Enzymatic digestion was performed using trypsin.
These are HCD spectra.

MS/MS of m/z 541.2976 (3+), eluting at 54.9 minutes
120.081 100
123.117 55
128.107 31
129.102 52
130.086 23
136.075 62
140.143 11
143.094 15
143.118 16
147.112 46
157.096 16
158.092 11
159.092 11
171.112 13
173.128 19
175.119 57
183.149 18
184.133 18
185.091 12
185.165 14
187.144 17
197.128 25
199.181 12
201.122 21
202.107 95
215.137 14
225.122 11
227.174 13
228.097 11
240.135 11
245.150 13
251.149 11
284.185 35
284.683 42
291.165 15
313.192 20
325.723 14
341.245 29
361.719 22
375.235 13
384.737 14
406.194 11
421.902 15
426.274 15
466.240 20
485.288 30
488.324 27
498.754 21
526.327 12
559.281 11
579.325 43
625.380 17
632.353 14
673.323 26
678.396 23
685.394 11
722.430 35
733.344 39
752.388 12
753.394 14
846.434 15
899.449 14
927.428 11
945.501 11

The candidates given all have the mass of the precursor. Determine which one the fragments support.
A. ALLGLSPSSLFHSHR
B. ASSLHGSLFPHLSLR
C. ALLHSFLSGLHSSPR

Candidate B. Matched b and y fragment ions: 1 for A, 9 for B and 3 for C.

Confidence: firm
Explained peaks: 120.081 [Imm-F] | 175.119 [y1] | 722.430 [y6] | 488.324 [y4] | 361.719 [y6++] | 313.192 [y5++] | 625.380 [y5] | 632.353 [y11++] | 753.394 [b8] | 375.235 [y3] | 228.097 [b3-H2O] | 158.092 [y1-NH3]